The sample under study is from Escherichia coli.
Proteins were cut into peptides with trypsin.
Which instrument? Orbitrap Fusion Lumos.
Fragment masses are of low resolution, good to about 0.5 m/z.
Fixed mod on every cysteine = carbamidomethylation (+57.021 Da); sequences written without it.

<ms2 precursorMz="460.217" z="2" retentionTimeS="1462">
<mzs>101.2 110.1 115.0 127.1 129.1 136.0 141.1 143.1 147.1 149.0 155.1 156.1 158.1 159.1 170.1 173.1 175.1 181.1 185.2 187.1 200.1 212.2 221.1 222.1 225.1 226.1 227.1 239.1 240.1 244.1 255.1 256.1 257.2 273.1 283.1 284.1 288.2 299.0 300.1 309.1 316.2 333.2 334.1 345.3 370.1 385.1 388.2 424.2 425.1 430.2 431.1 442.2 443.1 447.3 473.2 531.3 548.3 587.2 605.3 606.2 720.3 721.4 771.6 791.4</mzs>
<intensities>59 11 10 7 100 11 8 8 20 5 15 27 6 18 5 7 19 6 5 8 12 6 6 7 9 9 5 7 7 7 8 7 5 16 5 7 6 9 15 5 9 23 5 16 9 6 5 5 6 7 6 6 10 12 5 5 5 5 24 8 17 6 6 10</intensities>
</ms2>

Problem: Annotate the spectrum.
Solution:
* 147.1 = y1 +K
* 333.2 = y2 +W
* 447.3 = y3 +N
* 548.3 = y4 +T
* 605.3 = y5 +G
* 720.3 = y6 +D
* 791.4 = y7 +A
* 129.1 = b2 +GA
* 200.1 = b3 +A
* 473.2 = b6 +DGT
* 587.2 = b7 +N
* 316.2 = y2-NH3
* 531.3 = y4-NH3
* 101.2 = a2
* 159.1 = W immonium
* 606.2 = y5 isotope
* 721.4 = y6 isotope

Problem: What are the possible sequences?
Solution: GAADGTNWK
Estimated confidence: 0.99

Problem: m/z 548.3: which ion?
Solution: The annotation at m/z 548.3 is y4, which stands for the last 4 residues (TNWK), charge 1+.

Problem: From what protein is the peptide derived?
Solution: D-galactose/methyl-galactoside binding periplasmic protein MglB (mglB, P0AEE5), residues 300 to 308.

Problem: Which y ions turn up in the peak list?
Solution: y1, y2, y3, y4, y5, y6 and y7.

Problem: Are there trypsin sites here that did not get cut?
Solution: None were missed.